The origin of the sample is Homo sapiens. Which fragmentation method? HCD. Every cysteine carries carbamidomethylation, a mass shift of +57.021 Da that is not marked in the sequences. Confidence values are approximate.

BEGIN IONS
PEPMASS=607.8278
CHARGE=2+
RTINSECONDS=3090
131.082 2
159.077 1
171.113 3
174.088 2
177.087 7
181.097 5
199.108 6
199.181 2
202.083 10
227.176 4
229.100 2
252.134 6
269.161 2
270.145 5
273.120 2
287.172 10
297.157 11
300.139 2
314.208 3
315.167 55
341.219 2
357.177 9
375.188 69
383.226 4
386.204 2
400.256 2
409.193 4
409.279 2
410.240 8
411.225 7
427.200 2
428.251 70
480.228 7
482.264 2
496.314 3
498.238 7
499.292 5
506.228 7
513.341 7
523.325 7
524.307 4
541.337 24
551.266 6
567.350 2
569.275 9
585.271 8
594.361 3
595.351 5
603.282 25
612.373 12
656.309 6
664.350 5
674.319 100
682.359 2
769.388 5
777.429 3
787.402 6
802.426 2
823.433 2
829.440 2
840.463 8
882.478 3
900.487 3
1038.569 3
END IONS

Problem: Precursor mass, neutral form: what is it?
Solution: 1213.641 Da, from (m/z − 1.00728) × 2.

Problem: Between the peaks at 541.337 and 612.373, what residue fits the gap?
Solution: Between the peaks lies a gap of 71.036, matching alanine (A), for which the residue mass is 71.037.

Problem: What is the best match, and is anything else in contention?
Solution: {"NSLLIAPMPTAS": "firm, 99%"}

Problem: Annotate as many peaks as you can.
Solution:
159.077	y2-H2O
171.113	internal-PT-CO
174.088	a2
177.087	y2
181.097	internal-PT-H2O
199.108	internal-PT
199.181	internal-LL-CO
202.083	b2
227.176	internal-LL
229.100	internal-PM
252.134	internal-PTA-H2O
270.145	internal-PTA
287.172	a3
297.157	b3-H2O
300.139	internal-APM
314.208	internal-SLL
315.167	b3
357.177	y4-H2O
375.188	y4
400.256	a4
410.240	b4-H2O
411.225	b4-NH3
427.200	internal-PMPT
428.251	b4
498.238	internal-PMPTA
506.228	y5
513.341	a5
523.325	b5-H2O
524.307	b5-NH3
541.337	b5
585.271	y6-H2O
594.361	b6-H2O
595.351	b6-NH3
603.282	y6
612.373	b6
656.309	y7-H2O
674.319	y7
769.388	y8-H2O
787.402	y8
823.433	b8-NH3
840.463	b8
882.478	y9-H2O
900.487	y9
1038.569	b10

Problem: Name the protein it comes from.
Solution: Ribonucleoside-diphosphate reductase large subunit (RRM1, P23921), residues 595 to 606.

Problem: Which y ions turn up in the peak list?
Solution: y2, y4, y5, y6, y7, y8 and y9.